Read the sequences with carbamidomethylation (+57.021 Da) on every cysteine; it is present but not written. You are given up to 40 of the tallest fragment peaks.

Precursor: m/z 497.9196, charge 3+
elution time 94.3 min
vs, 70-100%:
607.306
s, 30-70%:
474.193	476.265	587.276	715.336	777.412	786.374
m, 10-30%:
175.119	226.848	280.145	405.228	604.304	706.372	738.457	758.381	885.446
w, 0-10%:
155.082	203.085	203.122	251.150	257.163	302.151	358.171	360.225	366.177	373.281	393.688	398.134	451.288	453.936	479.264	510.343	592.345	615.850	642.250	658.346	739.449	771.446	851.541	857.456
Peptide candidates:
1. SRDDLQAVMAMVR (confident, 99%)
Mods: none
Elemental formula: C60H106N20O20S2
Monoisotopic mass: 1490.7334 Da
Protein: Nucleotide-binding protein YajQ (yajQ, P0A8E9)
Location: 136-148
Protein's organism: Escherichia coli
Measured neutral mass: 1490.737 Da
Residues whose order the peaks leave open: S1-D4, M11-V12
Peak labels: 175.119 (y1); 405.228 (y3); 476.265 (y4); 607.306 (y5); 706.372 (y6); 777.412 (y7); 474.193 (b4); 587.276 (b5); 715.336 (b6); 358.171 (b6^2+); 786.374 (b7); 393.688 (b7^2+); 885.446 (b8); 257.163 (y2-NH3); 758.381 (a7); 203.085 (MA internal); 302.151 (AVM internal)

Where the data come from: Organism of origin: Escherichia coli. The sample: material: cells. Proteins were subjected to digestion with trypsin. The method of fragmentation was HCD.